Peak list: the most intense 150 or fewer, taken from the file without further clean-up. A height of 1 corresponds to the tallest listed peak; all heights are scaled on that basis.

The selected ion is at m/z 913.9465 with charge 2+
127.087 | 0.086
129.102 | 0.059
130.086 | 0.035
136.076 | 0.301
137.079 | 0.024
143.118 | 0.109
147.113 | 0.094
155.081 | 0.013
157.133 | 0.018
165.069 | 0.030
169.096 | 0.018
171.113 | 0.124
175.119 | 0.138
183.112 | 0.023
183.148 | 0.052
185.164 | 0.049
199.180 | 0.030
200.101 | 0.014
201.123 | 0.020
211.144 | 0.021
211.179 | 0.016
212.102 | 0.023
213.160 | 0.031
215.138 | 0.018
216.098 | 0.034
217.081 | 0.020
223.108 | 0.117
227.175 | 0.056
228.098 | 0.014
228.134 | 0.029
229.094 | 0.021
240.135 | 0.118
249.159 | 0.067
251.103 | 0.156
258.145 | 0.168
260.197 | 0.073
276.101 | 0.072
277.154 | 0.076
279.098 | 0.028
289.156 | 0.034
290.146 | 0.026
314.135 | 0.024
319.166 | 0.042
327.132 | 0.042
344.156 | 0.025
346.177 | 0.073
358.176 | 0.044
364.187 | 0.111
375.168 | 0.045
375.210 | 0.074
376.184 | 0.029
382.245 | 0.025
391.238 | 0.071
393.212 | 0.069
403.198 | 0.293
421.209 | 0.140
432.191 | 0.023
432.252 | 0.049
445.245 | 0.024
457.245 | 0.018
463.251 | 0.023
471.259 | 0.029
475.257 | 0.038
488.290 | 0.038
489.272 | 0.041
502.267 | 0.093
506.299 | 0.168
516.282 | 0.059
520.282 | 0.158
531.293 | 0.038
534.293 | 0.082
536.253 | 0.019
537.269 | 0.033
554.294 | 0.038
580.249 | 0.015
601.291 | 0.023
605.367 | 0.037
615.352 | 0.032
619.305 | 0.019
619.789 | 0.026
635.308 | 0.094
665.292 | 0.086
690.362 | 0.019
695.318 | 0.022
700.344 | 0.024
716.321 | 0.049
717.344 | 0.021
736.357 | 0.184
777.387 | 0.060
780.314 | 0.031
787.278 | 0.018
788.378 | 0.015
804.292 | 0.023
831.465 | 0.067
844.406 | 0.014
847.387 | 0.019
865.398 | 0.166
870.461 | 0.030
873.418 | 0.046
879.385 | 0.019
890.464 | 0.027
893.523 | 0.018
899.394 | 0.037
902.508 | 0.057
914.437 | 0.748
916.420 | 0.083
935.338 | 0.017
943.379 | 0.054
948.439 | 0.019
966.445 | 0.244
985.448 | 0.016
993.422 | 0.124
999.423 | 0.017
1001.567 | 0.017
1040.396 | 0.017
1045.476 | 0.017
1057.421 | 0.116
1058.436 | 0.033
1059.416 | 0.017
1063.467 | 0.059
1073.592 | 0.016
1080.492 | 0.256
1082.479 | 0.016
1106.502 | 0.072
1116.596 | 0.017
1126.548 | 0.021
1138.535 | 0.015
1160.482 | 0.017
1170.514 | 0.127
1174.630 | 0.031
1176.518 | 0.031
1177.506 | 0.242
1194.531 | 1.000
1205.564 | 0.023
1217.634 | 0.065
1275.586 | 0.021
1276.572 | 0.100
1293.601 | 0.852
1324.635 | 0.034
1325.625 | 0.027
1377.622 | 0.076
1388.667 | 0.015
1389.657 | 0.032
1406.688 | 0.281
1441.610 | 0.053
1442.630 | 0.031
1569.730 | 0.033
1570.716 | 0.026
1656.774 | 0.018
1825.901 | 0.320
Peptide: GLSYLVNNTETDEMLK - 0.50 or GLSYIVNNTETDEMLK - 0.50
Observed mass: 1825.878 Da
Marked peaks (first sequence): y(1)-H2O 129.10, y(1)-NH3 130.09, immonium Y 136.08, immonium Y 13C 137.08, a(2) 143.12, y(1) 147.11, b(2) 171.11, int. LS-H2O 183.11, int. LV-CO 185.16, int. LS 201.12, int. LV 213.16, int. NT 216.10, int. TD 217.08, int. SY-CO 223.11, int. NN 229.09, b(3)-H2O 240.14, int. YL-CO 249.16, int. SY 251.10, b(3) 258.15, y(2) 260.20, int. YL 277.15, int. LSY-H2O 346.18, int. LSY 364.19, y(3) 391.24, a(4) 393.21, b(4)-H2O 403.20, b(4) 421.21, int. SYLV 463.25, y(4)-H2O 502.27, a(5) 506.30, b(5)-H2O 516.28, y(4) 520.28, b(5) 534.29, b(6)-H2O 615.35, y(5) 635.31, y(6) 736.36, y(7)-H2O 847.39, y(7) 865.40, y(8)-H2O 948.44, y(8) 966.45, y(9)-NH3 1063.47, y(9) 1080.49, y(10)-H2O 1176.52, y(10)-NH3 1177.51, y(10) 1194.53, y(11)-H2O 1275.59, y(11)-NH3 1276.57, y(11) 1293.60, y(12)-H2O 1388.67, y(12)-NH3 1389.66, y(12) 1406.69, y(14) 1656.77

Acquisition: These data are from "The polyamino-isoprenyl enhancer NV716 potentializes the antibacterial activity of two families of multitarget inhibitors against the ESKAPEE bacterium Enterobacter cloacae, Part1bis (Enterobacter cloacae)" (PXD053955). The material is from Enterobacter cloacae. The proteins were cleaved with trypsin. MS/MS acquired on Q Exactive Plus. Note that fragments of known charge are reported as if singly charged.